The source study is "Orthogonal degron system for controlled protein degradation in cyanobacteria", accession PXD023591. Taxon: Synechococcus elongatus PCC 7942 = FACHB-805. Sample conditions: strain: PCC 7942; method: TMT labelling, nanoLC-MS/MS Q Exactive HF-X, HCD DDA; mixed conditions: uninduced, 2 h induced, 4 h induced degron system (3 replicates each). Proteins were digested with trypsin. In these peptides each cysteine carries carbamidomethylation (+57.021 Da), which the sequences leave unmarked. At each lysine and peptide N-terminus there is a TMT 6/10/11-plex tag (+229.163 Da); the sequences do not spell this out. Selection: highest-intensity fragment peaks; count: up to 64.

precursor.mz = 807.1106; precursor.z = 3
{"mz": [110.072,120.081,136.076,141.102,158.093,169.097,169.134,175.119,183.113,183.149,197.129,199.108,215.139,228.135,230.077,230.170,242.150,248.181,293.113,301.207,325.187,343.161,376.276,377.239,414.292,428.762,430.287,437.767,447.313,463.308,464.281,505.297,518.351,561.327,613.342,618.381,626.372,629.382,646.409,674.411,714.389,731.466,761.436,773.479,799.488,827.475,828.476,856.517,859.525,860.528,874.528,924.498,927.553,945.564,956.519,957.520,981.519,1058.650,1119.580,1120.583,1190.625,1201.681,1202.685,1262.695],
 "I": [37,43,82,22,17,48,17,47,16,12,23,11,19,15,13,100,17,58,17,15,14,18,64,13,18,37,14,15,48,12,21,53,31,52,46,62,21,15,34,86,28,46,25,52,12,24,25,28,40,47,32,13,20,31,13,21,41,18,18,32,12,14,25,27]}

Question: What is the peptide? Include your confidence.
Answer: FQILQLNDVYEITPVQGGR [0.99]

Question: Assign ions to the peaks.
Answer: 230.17 is intact tag, 136.08 is Imm-Y, 618.38 is b3, 505.30 is b2, 175.12 is y1, 731.47 is b4, 613.34 is y6, 120.08 is Imm-F, 859.53 is b5, 714.39 is y7, 828.48 is y8 isotope, 827.48 is y8, 1119.58 is y10, 343.16 is int(LND), 158.09 is y1-NH3, 1201.68 is b8, 325.19 is int(PVQ), 956.52 is y9, 377.24 is b1

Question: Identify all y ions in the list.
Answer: y1, y6, y7, y8, y9 and y10.

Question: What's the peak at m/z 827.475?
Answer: Ion y8 is the peak at m/z 827.475: the last 8 residues (ITPVQGGR), charge 1+.